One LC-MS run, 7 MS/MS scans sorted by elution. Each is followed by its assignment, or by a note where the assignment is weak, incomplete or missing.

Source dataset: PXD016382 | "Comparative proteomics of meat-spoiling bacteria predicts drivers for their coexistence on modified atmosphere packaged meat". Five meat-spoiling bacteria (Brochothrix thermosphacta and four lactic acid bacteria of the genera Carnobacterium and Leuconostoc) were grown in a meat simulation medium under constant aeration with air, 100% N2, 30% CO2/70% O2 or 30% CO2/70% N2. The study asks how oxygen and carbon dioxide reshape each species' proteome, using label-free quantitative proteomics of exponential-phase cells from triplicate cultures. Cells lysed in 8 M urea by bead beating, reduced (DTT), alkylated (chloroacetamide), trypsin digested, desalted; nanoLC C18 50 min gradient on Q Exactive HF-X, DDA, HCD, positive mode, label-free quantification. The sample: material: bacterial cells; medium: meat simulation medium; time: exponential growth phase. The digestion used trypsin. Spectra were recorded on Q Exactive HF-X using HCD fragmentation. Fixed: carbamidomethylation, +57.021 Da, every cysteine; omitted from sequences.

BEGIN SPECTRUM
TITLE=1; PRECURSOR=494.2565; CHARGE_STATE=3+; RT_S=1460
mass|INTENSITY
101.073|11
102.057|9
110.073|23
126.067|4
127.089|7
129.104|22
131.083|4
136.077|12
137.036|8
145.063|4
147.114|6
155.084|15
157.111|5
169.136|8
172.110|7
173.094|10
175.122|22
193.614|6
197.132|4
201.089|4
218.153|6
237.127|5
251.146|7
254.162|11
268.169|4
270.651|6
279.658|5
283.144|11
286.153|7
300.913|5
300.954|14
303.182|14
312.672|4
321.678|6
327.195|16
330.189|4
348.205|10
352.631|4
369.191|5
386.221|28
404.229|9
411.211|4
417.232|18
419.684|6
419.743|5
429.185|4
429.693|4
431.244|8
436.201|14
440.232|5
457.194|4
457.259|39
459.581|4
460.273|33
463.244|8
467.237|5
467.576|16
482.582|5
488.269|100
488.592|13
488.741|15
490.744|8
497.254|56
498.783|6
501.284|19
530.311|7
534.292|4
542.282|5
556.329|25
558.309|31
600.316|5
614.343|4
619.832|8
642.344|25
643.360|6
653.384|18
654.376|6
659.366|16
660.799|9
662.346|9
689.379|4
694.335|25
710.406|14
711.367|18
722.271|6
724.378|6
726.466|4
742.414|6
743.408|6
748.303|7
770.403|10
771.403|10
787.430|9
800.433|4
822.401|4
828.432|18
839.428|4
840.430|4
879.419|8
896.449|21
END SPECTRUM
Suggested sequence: RPYAPGQH(+15.99)GPTQR [0.90]
Formula: C63H97N23O19 | Share of listed intensity explained: 57% | Species: Brochothrix thermosphacta
Assignments:
  101.073 Imm-Q
  110.073 Imm-H
  127.089 internal-PG-CO
  136.077 Imm-Y
  155.084 internal-PG
  157.111 y1-H2O
  175.122 y1
  193.614 y3-H2O(2+)
  251.146 y4(2+)
  254.162 b2
  270.651 y5-H2O(2+)
  279.658 y5(2+)
  283.144 internal-PGQ
  286.153 y2-NH3
  303.182 y2
  312.672 b6-H2O(2+)
  321.678 b6(2+)
  386.221 y3-H2O
  404.229 y3
  411.211 y7-H2O(2+)
  417.232 b3
  436.201 internal-PGQH(+15.99)
  460.273 a4
  488.269 b4
  488.592 p-NH3(3+)
  488.741 y9-NH3(2+)
  490.744 b9(2+)
  497.254 y9(2+)
  501.284 y4
  558.309 y5
  642.344 b6
  694.335 y6-NH3
  711.367 y6
  742.414 a7
  770.403 b7
  822.401 y7-NH3
  839.428 y7
  840.430 y7 iso1
  879.419 y8-NH3
  896.449 y8

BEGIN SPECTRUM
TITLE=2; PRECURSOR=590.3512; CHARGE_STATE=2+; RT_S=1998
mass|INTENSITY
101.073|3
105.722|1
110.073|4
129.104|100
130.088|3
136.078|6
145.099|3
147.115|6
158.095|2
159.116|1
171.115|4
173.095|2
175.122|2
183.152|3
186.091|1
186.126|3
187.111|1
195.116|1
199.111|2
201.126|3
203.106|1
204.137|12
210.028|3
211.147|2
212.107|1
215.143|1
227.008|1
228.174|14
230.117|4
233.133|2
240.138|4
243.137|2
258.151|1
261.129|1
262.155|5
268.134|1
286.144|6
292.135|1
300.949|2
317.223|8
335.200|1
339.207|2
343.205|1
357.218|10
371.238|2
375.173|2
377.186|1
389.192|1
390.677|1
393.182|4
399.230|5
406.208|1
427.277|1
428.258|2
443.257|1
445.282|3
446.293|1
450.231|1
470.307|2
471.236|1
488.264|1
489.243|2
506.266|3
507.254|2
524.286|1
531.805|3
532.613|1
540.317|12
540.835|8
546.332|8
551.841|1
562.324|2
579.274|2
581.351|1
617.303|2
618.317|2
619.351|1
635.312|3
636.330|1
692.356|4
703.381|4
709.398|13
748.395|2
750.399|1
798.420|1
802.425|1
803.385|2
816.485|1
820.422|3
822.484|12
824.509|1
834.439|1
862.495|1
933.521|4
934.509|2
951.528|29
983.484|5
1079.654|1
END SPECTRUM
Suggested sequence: VKEIYTQIGK at M+1 [0.99]
Formula: C54H91N13O16 | Share of listed intensity explained: 65% | Species: Brochothrix thermosphacta
Assignments:
  101.073 Imm-Q
  129.104 y1-H2O
  130.088 y1-NH3
  136.078 Imm-Y
  147.115 y1
  186.126 y2-H2O
  187.111 y2-NH3
  204.137 y2
  211.147 b2-NH3
  228.174 b2
  317.223 y3
  339.207 b3-H2O
  343.205 internal-TQI
  357.218 b3
  375.173 internal-YTQ-H2O
  393.182 internal-YTQ
  428.258 y4-NH3
  445.282 y4
  470.307 b4
  506.266 internal-IYTQ
  507.254 internal-EIYT
  531.805 y9-NH3(2+)
  540.317 y9(2+)
  546.332 y5
  709.398 y6
  822.484 y7
  933.521 y8-H2O
  934.509 y8-NH3
  951.528 y8

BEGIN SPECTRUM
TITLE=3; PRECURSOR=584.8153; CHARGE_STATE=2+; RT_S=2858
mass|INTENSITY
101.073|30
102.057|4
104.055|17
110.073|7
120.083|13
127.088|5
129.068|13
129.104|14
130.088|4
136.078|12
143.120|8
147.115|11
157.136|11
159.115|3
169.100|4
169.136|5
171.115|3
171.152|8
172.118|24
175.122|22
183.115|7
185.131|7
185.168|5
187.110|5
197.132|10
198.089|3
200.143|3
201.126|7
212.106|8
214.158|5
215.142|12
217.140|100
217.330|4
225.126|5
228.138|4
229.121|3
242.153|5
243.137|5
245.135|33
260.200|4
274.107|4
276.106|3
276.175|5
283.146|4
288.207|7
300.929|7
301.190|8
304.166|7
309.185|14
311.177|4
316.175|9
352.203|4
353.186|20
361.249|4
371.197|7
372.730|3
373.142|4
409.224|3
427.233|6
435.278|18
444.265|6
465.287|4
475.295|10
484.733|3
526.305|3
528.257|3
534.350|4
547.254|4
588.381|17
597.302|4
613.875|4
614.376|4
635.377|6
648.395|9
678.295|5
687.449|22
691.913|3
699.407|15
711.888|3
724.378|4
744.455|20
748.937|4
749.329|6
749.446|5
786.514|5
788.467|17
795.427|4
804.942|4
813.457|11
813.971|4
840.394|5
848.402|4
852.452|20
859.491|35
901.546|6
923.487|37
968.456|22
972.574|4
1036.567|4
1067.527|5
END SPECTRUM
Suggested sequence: MLAGM(+15.99)NVFIR at M+1 [0.99]
Formula: C51H86N14O13S2 | Share of listed intensity explained: 36%
Assignments:
  104.055 Imm-M
  120.083 Imm-F
  175.122 y1
  217.140 a2
  242.153 internal-LAG
  245.135 b2
  276.106 internal-AGM(+15.99)
  288.207 y2
  316.175 b3
  435.278 y3
  534.350 y4
  648.395 y5
  795.427 y6
  852.452 y7
  859.491 y8-CH4SO
  923.487 y8
  972.574 y9-CH4SO
  1036.567 y9

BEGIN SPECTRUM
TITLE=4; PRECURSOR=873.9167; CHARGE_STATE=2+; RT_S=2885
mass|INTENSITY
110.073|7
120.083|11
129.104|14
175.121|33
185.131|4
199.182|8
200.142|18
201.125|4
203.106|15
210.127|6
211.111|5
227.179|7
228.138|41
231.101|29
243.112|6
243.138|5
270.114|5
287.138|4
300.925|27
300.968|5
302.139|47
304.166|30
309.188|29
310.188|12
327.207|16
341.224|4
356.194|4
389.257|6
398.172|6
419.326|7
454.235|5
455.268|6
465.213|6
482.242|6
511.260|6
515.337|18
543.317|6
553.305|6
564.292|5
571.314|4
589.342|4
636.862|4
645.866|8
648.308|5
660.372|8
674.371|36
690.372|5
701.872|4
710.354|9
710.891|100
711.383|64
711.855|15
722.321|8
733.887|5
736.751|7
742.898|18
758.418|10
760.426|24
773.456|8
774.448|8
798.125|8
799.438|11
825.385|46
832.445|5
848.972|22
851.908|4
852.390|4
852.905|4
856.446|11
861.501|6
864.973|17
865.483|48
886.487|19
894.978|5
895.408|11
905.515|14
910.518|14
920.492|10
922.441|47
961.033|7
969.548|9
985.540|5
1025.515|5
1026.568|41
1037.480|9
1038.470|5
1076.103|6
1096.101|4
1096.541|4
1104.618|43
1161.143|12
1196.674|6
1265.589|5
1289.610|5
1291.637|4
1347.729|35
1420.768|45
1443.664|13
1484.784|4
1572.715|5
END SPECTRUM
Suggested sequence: LN(-17.03)DRVEDSIGTMEER [0.65] or other [0.35]
Assignments:
  175.121 y1
  211.111 b2
  287.138 y2-NH3
  304.166 y2
  465.213 b4-NH3
  482.242 b4
  564.292 b5-NH3
  710.354 b6
  722.321 y6
  825.385 b7
  922.441 y8
  1025.515 b9
  1037.480 y9
  1265.589 y11
  1443.664 b13
  1572.715 b14

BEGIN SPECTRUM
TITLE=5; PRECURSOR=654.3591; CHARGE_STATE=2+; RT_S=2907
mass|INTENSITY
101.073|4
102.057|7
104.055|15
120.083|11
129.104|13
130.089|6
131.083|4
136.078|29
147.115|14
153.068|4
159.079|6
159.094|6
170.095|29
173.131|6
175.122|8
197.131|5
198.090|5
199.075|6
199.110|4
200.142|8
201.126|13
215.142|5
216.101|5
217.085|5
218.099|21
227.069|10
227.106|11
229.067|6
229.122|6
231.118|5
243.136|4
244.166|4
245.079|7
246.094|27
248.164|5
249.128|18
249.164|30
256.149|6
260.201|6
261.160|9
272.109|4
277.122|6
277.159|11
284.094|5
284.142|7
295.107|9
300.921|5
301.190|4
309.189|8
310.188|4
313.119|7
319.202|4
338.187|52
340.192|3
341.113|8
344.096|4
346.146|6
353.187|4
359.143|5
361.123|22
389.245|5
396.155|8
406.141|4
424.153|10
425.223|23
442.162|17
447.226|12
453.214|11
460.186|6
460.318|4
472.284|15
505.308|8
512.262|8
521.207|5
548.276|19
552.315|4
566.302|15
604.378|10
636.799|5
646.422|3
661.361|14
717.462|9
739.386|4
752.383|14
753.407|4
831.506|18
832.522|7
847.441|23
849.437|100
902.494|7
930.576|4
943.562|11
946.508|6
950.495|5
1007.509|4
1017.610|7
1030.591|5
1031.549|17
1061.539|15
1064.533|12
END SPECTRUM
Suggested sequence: EFSPEIVSVATK at M+1 [0.90]
Formula: C59H95N13O20 | Share of listed intensity explained: 15% | Species: Brochothrix thermosphacta
Assignments:
  102.057 a1
  120.083 Imm-F
  129.104 y1-H2O
  130.089 y1-NH3
  147.115 y1
  248.164 y2
  249.128 a2
  277.122 b2
  301.190 y3-H2O
  319.202 y3
  346.146 b3-H2O
  472.284 y9(2+)
  505.308 y5
  604.378 y6
  717.462 y7
  943.562 y9
  1030.591 y10

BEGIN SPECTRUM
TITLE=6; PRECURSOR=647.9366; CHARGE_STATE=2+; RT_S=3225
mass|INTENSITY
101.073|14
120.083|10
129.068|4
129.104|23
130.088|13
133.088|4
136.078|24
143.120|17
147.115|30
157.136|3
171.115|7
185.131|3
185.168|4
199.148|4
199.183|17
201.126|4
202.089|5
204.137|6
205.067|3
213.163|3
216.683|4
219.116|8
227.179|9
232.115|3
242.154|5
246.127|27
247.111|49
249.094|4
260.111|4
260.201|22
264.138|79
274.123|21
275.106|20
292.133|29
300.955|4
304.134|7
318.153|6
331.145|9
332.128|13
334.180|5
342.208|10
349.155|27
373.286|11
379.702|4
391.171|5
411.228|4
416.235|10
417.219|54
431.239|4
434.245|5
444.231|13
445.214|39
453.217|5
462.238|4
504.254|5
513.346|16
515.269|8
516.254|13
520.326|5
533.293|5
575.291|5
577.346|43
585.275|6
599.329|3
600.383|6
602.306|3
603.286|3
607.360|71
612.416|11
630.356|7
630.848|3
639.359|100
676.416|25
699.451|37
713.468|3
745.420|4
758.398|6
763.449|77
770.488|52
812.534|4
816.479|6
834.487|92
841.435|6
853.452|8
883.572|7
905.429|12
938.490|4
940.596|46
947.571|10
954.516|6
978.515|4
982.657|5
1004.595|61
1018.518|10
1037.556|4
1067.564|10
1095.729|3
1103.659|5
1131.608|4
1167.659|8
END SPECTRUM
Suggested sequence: KAIGLVLPSLVGK [0.40] or other [0.60]
Assignments:
  129.104 y1-H2O
  130.088 y1-NH3
  147.115 y1
  204.137 y2
  600.383 y6
  713.468 y7
  812.534 y8
  1095.729 y11

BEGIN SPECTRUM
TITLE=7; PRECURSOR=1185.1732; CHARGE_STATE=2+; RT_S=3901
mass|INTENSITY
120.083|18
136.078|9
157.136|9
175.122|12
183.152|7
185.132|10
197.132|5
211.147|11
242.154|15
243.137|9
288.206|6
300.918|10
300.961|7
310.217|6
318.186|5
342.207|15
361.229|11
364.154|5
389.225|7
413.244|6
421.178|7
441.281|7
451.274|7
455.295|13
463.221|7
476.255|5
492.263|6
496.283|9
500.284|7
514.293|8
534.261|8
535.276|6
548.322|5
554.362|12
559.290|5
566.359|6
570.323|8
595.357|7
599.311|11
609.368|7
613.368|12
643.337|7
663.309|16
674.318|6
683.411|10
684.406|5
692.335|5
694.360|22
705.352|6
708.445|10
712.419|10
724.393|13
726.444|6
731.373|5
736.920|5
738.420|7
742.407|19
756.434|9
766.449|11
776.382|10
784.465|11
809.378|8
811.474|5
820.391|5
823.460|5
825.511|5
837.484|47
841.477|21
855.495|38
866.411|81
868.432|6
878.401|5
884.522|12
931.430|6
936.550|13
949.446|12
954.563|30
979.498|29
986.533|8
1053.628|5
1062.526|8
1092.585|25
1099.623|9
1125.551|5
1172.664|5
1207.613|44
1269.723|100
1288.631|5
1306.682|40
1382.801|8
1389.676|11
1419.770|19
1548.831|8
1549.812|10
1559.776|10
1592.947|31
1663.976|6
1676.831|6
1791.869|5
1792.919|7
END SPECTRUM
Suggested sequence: LEIGYEAPLLPPINLSITTGEK at M+1 [0.90]
Formula: C109H178N24O34 | Share of listed intensity explained: 17%
Assignments:
  136.078 Imm-Y
  243.137 b2
  413.244 b4
  535.276 y5
  705.352 b6
  776.382 b7
  986.533 b9
  1099.623 b10
  1172.664 y11
  1269.723 y12
  1382.801 y13
  1592.947 y15
  1663.976 y16